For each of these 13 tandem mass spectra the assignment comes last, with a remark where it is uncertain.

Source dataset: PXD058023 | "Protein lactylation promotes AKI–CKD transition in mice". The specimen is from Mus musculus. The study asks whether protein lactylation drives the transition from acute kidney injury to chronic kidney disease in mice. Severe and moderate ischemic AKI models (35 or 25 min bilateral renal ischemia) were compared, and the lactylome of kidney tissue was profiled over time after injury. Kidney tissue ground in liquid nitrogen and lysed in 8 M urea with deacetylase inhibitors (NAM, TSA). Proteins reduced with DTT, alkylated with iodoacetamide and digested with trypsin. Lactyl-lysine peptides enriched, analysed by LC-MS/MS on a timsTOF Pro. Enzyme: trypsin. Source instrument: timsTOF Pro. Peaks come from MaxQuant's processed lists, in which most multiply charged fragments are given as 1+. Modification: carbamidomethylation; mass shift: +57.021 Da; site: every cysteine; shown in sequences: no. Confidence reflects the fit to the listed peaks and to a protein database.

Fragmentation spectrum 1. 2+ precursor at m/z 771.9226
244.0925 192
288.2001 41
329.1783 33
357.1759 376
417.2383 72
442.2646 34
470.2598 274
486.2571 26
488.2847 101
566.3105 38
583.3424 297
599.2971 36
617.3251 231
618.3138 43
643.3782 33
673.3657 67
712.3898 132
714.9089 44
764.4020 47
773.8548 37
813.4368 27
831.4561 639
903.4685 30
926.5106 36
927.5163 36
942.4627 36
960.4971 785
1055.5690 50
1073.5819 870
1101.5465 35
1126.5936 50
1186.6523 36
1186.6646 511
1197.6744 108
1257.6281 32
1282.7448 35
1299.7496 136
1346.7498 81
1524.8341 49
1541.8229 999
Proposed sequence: DQILLEK(+86.04)EAELR
Probability correct: 0.90
Formula: C67H115N17O24 | Monoisotopic mass: 1541.8301 Da | Backbone bonds with an ion: 9 of 11 | Observed mass: 1541.831 Da | Order taken from the database: D1-Q2, L11-R12
Fragment annotation:
* 244.0925 = b2
* 288.2001 = y2
* 329.1783 = a3
* 357.1759 = b3
* 417.2383 = y3
* 442.2646 = a4
* 470.2598 = b4
* 488.2847 = y4
* 566.3105 = b5-NH3
* 583.3424 = b5
* 617.3251 = y5
* 712.3898 = b6
* 813.4368 = y6-H2O
* 831.4561 = y6
* 926.5106 = b7
* 927.5163 = b7 M+1
* 960.4971 = y7
* 1055.5690 = b8
* 1073.5819 = y8
* 1126.5936 = b9
* 1186.6646 = y9
* 1299.7496 = y10

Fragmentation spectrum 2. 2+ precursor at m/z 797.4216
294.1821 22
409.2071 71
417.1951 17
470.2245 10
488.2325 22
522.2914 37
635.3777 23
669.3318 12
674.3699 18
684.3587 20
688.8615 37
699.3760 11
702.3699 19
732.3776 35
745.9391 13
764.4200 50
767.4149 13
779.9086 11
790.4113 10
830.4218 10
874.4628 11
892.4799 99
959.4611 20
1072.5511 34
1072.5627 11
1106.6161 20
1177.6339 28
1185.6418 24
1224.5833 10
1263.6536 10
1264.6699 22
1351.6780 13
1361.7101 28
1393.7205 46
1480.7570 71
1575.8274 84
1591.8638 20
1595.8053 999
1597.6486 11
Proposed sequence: ISESAK(+86.04)QELIDFK
Probability correct: 0.90
Formula: C71H116N16O25 | Monoisotopic mass: 1592.8298 Da | Backbone bonds with an ion: 11 of 12 | Observed mass: 1592.829 Da | Order taken from the database: F12-K13
Fragment annotation:
* 294.1821 = y2
* 409.2071 = y3
* 417.1951 = b4
* 470.2245 = b5-H2O
* 488.2325 = b5
* 522.2914 = y4
* 635.3777 = y5
* 674.3699 = a6
* 684.3587 = b6-H2O
* 688.8615 = y11-NH3 2+
* 702.3699 = b6
* 732.3776 = y12-NH3 2+
* 764.4200 = y6
* 830.4218 = b7
* 874.4628 = y7-H2O
* 892.4799 = y7
* 959.4611 = b8
* 1072.5511 = b9
* 1106.6161 = y8
* 1177.6339 = y9
* 1185.6418 = b10
* 1264.6699 = y10
* 1393.7205 = y11
* 1480.7570 = y12

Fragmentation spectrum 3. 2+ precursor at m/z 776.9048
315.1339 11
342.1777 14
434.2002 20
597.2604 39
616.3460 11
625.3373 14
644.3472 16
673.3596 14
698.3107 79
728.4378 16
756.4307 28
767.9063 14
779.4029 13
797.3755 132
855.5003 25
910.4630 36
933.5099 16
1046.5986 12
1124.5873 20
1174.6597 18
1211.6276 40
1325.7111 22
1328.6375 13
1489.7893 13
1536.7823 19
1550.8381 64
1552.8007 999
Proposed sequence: PMISK(+86.04)LVTYGSDR
Probability correct: 0.90
Formula: C68H113N17O22S | Monoisotopic mass: 1551.7967 Da | Backbone bonds with an ion: 7 of 12 | Observed mass: 1551.795 Da | Order taken from the database: P1-I3, G10-R13
Fragment annotation:
* 434.2002 = y4
* 597.2604 = y5
* 625.3373 = b5-H2O
* 698.3107 = y6
* 728.4378 = a6
* 756.4307 = b6
* 767.9063 = precursor-H2O 2+
* 797.3755 = y7
* 855.5003 = b7
* 910.4630 = y8
* 1124.5873 = y9
* 1211.6276 = y10
* 1552.8007 = precursor

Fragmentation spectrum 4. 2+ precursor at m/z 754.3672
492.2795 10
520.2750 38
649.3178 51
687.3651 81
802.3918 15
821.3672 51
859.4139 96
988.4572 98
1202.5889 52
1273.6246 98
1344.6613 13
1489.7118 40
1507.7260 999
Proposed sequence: YAAK(+86.04)EGDPDQLSK
Probability correct: 0.90
Formula: C65H102N16O25 | Monoisotopic mass: 1506.7202 Da | Backbone bonds with an ion: 7 of 12 | Observed mass: 1506.720 Da | Order taken from the database: P8-K13
Fragment annotation:
* 492.2795 = a4
* 520.2750 = b4
* 649.3178 = b5
* 687.3651 = y6
* 802.3918 = y7
* 821.3672 = b7
* 859.4139 = y8
* 988.4572 = y9
* 1202.5889 = y10
* 1273.6246 = y11
* 1344.6613 = y12
* 1507.7260 = precursor

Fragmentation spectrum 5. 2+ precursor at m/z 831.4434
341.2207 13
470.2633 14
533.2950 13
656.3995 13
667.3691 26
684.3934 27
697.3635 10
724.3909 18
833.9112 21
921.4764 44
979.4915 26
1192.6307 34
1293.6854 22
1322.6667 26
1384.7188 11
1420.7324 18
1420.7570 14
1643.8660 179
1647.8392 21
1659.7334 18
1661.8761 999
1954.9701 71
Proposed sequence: QLVEK(+86.04)GPQYGTVEK
Probability correct: 0.40
Competing matches: another sequence or form (0.60)
Observed mass: 1660.872 Da
Fragment annotation:
* 341.2207 = b3
* 470.2633 = b4
* 533.2950 = y5
* 656.3995 = a5
* 667.3691 = b5-NH3
* 684.3934 = b5
* 724.3909 = b6-NH3
* 921.4764 = y8
* 1192.6307 = y10
* 1420.7324 = y12
* 1661.8761 = precursor

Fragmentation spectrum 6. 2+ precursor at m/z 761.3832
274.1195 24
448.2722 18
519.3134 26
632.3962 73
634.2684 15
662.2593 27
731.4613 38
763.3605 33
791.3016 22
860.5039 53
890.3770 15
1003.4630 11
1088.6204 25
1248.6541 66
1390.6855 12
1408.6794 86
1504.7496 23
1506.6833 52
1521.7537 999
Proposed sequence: ICCDLEVLASK(+86.04)K
Probability correct: 0.90
Formula: C64H112N16O22S2 | Monoisotopic mass: 1520.7579 Da | Backbone bonds with an ion: 8 of 11 | Observed mass: 1520.752 Da | Order taken from the database: D4-L5, S10-K12
Fragment annotation:
* 274.1195 = b2
* 448.2722 = y3
* 519.3134 = y4
* 632.3962 = y5
* 634.2684 = a5
* 662.2593 = b5
* 731.4613 = y6
* 791.3016 = b6
* 860.5039 = y7
* 890.3770 = b7
* 1003.4630 = b8
* 1088.6204 = y9
* 1248.6541 = y10
* 1390.6855 = y11-H2O
* 1408.6794 = y11
* 1521.7537 = precursor

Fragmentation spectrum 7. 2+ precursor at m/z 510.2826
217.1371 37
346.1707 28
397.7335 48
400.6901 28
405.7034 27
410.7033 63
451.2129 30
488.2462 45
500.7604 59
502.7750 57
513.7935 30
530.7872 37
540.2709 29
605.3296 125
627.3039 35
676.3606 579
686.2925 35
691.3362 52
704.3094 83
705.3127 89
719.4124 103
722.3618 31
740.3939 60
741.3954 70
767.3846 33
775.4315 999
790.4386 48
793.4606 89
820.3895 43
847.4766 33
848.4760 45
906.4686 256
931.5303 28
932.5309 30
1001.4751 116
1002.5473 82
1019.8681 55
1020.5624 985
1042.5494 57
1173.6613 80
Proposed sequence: LMVAK(+86.04)ESR
Probability correct: 0.90
Formula: C43H78N12O14S | Monoisotopic mass: 1018.5481 Da | Backbone bonds with an ion: 4 of 7 | Observed mass: 1018.551 Da | Order taken from the database: K5-R8
Fragment annotation:
* 217.1371 = a2
* 605.3296 = y4
* 676.3606 = y5
* 740.3939 = b6-H2O
* 741.3954 = b6-NH3
* 775.4315 = y6
* 906.4686 = y7

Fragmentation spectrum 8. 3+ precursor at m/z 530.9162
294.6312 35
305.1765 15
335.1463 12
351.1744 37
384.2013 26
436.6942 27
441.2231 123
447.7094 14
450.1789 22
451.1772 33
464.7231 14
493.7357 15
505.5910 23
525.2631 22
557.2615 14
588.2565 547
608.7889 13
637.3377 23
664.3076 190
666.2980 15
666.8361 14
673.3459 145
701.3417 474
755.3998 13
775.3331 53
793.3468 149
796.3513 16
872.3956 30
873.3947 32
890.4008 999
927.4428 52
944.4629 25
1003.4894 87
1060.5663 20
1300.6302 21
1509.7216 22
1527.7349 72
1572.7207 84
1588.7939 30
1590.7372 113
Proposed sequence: HFVGM(+15.99)LPEK(+86.04)DCR
Probability correct: 0.90
Formula: C68H107N19O21S2 | Monoisotopic mass: 1589.7330 Da | Backbone bonds with an ion: 8 of 11 | Observed mass: 1589.727 Da | Order taken from the database: H1-V3, C11-R12
Fragment annotation:
* 294.6312 = b5 2+
* 335.1463 = y2
* 351.1744 = b6 2+
* 384.2013 = b3
* 436.6942 = y6-H2O 2+
* 441.2231 = b4
* 450.1789 = y3
* 493.7357 = y7-NH3 2+
* 588.2565 = b5
* 664.3076 = y4
* 673.3459 = a6
* 701.3417 = b6
* 775.3331 = y5-H2O
* 793.3468 = y5
* 872.3956 = y6-H2O
* 873.3947 = y6-H2O M+1
* 890.4008 = y6
* 927.4428 = b8
* 1003.4894 = y7
* 1590.7372 = precursor

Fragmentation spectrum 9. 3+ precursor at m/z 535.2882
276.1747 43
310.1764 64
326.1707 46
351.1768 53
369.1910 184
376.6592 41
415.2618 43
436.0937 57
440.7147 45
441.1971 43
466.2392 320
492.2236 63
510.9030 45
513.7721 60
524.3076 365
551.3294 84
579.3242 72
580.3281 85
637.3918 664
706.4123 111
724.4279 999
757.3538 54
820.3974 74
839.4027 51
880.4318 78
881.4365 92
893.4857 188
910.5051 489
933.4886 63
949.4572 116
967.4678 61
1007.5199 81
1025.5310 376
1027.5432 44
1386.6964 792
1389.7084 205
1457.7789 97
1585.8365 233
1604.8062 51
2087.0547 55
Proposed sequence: RPDPIDWSLK(+86.04)YK
Probability correct: 0.90
Formula: C75H114N18O21 | Monoisotopic mass: 1602.8406 Da | Backbone bonds with an ion: 8 of 11 | Observed mass: 1602.843 Da | Order taken from the database: R1-D3, Y11-K12
Fragment annotation:
* 310.1764 = y2
* 326.1707 = int DPI
* 351.1768 = b3-H2O
* 369.1910 = b3
* 440.7147 = b7 2+
* 441.1971 = int DPID
* 466.2392 = b4
* 524.3076 = y3
* 551.3294 = a5
* 579.3242 = b5
* 637.3918 = y4
* 706.4123 = y5-H2O
* 724.4279 = y5
* 880.4318 = b7
* 893.4857 = y6-NH3
* 910.5051 = y6
* 949.4572 = b8-H2O
* 967.4678 = b8
* 1007.5199 = y7-H2O
* 1025.5310 = y7

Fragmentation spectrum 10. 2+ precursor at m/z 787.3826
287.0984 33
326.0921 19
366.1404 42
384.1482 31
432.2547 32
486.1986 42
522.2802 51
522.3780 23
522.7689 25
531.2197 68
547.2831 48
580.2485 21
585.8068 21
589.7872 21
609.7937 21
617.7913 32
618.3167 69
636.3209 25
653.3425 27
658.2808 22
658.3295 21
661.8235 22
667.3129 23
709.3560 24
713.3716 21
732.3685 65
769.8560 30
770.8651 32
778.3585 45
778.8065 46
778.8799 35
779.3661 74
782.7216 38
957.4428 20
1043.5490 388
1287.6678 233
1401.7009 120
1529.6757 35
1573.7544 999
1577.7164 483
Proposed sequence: GDNPFPK(+86.04)NADGTVR
Probability correct: 0.90
Formula: C67H104N20O24 | Monoisotopic mass: 1572.7532 Da | Backbone bonds with an ion: 8 of 13 | Observed mass: 1572.751 Da | Order taken from the database: G1-D2, P6-K7, G11-R14
Fragment annotation:
* 287.0984 = b3
* 366.1404 = b4-H2O
* 384.1482 = b4
* 432.2547 = y4
* 522.2802 = y9 2+
* 531.2197 = b5
* 547.2831 = y5
* 618.3167 = y6
* 732.3685 = y7
* 778.8799 = precursor-NH3 2+
* 1043.5490 = y9
* 1287.6678 = y11
* 1401.7009 = y12
* 1573.7544 = precursor

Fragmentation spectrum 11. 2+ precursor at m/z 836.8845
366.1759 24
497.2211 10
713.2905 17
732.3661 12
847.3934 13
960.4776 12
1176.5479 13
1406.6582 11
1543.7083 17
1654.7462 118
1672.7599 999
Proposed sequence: EHVMSEIDNNK(+86.04)DR
Probability correct: 0.40
Competing matches: another sequence or form (0.60)
Observed mass: 1671.754 Da
Fragment annotation:
* 366.1759 = b3
* 497.2211 = b4
* 713.2905 = b6
* 732.3661 = y5
* 847.3934 = y6
* 960.4776 = y7
* 1176.5479 = y9
* 1406.6582 = y11
* 1543.7083 = y12
* 1672.7599 = precursor

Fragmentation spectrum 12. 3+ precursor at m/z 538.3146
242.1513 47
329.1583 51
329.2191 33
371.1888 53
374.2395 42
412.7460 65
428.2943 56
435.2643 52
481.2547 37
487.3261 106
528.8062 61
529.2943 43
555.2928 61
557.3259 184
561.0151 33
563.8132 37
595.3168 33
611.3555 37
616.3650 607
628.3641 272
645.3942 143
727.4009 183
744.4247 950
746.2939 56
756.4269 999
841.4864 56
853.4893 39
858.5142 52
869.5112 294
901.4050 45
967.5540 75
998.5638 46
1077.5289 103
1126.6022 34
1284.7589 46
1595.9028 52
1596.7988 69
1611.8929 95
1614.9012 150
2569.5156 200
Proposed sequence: KK(+72.02)VEAQLQELQVK
Probability correct: 0.40
Competing matches: K(+72.02)KVEAQLQELQVK (0.35); another sequence or form (0.25)
The peaks do not settle the modification site.
Observed mass: 1611.922 Da
Fragment annotation under the best match:
* 242.1513 = int QL
* 329.2191 = b2
* 374.2395 = y3
* 428.2943 = b3
* 435.2643 = b7 2+
* 487.3261 = y4
* 528.8062 = y9 2+
* 555.2928 = b9-NH3 2+
* 557.3259 = b4
* 563.8132 = b9 2+
* 611.3555 = b10-H2O 2+
* 616.3650 = y5
* 628.3641 = b5
* 727.4009 = y6-NH3
* 744.4247 = y6
* 756.4269 = b6
* 869.5112 = b7
* 967.5540 = y8-H2O
* 1126.6022 = b9

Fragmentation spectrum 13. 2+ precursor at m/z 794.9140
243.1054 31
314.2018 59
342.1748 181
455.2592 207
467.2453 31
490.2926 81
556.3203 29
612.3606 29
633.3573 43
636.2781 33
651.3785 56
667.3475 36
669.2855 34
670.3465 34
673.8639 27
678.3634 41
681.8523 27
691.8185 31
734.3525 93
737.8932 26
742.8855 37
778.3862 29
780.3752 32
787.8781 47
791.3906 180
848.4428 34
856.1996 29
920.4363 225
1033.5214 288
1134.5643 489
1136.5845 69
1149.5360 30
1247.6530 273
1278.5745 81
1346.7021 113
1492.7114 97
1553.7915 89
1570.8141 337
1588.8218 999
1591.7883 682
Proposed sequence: NQVLTLEDWK(+86.04)EK
Probability correct: 0.80
Competing matches: NQVLTLEDWKEK(+86.04) (0.10)
The peaks do not settle the modification site.
Observed mass: 1587.813 Da
Fragment annotation under the best match:
* 243.1054 = b2
* 342.1748 = b3
* 455.2592 = b4
* 490.2926 = y3
* 651.3785 = b6-H2O
* 673.8639 = y10 2+
* 737.8932 = y11 2+
* 791.3906 = y5
* 920.4363 = y6
* 1033.5214 = y7
* 1134.5643 = y8
* 1247.6530 = y9
* 1346.7021 = y10
* 1588.8218 = precursor